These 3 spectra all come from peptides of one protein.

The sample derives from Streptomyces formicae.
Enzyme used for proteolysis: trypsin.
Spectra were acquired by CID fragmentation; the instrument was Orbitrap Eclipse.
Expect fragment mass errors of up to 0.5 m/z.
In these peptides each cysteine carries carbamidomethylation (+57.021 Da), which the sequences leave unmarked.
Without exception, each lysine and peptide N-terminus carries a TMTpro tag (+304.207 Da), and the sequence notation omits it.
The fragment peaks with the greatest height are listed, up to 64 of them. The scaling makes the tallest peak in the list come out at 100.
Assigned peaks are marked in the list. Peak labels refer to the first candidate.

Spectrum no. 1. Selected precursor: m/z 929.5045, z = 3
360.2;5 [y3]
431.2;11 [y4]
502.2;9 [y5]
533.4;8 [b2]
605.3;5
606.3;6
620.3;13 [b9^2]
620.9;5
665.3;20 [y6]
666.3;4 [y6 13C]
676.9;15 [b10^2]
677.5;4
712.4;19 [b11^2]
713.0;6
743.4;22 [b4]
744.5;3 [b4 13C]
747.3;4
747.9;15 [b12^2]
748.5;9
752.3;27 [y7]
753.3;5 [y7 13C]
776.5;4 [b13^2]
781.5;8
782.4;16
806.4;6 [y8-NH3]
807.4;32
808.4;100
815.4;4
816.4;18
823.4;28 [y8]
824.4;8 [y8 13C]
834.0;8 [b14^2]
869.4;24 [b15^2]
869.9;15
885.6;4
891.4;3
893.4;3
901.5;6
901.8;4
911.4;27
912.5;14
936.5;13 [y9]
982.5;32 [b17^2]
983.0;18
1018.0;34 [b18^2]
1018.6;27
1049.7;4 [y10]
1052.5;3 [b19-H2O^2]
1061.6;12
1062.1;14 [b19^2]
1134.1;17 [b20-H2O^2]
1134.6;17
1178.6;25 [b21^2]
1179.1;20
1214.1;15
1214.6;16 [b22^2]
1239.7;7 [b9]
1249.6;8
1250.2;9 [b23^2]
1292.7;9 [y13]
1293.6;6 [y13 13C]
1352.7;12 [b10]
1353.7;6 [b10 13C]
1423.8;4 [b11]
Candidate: DIPLPDGQVIAAGDAILASYAAANR (99%)

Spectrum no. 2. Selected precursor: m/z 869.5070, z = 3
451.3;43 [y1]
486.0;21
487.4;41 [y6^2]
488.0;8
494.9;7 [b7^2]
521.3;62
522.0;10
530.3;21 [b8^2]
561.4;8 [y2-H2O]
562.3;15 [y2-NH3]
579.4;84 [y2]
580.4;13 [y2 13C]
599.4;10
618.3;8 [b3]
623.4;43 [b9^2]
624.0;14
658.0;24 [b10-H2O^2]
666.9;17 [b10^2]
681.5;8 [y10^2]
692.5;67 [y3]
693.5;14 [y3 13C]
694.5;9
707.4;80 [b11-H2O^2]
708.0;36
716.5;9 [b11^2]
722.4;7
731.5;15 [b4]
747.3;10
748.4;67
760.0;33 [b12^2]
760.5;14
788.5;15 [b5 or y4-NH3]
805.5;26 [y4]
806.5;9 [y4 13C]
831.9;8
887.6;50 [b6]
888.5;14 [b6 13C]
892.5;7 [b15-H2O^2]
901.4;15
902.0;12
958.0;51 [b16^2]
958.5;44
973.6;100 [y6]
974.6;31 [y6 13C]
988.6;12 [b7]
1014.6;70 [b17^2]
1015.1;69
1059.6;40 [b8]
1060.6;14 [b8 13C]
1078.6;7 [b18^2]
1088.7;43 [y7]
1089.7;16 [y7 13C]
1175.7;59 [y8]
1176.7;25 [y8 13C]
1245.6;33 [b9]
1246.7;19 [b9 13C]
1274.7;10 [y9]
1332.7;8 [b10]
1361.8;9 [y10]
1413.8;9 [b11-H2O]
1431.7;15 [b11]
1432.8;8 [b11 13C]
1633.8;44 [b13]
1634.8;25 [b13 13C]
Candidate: VDVLGVTAWSVSDPALLQK (99%)

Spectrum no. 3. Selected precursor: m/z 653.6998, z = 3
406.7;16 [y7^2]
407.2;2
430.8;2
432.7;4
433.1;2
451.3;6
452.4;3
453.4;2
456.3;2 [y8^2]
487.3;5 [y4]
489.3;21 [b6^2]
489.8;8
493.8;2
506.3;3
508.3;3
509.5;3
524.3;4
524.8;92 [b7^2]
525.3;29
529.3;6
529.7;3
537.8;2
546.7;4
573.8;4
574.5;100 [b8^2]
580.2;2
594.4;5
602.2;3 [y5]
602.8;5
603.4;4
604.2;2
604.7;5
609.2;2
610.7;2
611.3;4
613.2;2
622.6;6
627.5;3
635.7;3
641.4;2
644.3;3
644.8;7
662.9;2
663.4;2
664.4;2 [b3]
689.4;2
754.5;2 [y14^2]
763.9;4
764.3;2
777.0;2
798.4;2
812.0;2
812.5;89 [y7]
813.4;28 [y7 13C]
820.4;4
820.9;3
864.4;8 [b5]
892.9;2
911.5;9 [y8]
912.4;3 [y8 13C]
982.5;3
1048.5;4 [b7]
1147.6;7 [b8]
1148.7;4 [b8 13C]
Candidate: FPDAELAVPIDQLAR (99%)

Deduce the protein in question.
Putative cytochrome P450 hydroxylase (KY5_0744, A0A291Q2D2).

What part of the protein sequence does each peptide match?
VDVLGVTAWSVSDPALLQK (33-51), DIPLPDGQVIAAGDAILASYAAANR (312-336), FPDAELAVPIDQLAR (388-402).

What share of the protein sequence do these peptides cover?
59 out of 422 residues (14%).